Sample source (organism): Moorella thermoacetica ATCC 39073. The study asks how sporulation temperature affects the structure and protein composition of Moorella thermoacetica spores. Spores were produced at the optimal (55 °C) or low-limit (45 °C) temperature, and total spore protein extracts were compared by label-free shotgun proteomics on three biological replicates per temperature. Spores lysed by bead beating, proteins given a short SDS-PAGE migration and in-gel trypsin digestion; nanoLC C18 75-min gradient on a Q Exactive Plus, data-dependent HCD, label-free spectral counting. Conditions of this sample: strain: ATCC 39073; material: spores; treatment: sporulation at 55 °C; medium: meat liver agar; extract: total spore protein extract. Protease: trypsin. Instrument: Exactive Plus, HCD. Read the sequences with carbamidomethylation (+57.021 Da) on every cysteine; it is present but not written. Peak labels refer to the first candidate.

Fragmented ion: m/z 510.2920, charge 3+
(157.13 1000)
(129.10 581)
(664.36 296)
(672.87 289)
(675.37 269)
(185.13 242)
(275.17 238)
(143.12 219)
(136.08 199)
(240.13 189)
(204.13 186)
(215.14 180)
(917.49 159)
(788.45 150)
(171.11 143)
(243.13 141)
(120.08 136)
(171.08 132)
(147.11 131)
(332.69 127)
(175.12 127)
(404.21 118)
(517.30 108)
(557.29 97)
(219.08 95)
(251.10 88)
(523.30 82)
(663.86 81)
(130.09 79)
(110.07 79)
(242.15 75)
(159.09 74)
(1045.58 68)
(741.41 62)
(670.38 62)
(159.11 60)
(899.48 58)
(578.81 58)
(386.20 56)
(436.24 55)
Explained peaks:
- y_1 +K, 147.11
- y_2 +G, 204.13
- y_3 +A, 275.17
- y_4 +E, 404.21
- y_5 +L, 517.30
- y_7 +GT, 675.37
- y_8 +I, 788.45
- y_9 +E, 917.49
- y_10 +K, 1045.58
- y_10(2+), 523.30
- y_13(2+) +GLE, 672.87
- b_2 +AL, 185.13
- b_3 +G, 242.15
- b_7, 741.41
- y_1-H2O, 129.10
- y_1-NH3, 130.09
- y_4-H2O, 386.20
- y_9-H2O, 899.48
- y_11-H2O(2+), 578.81
- y_13-H2O(2+), 663.86
- a_2, 157.13
- int LG-CO, 143.12
- int LG, 171.11
- int TL, 215.14
- int LE, 243.13
Leading candidate: ALGLEKEIGTLEAGK 0.99
Modifications: none; Chemical formula: C67H117N17O23; Bond coverage: 11 of 14; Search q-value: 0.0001; Precursor neutral mass: 1527.854 Da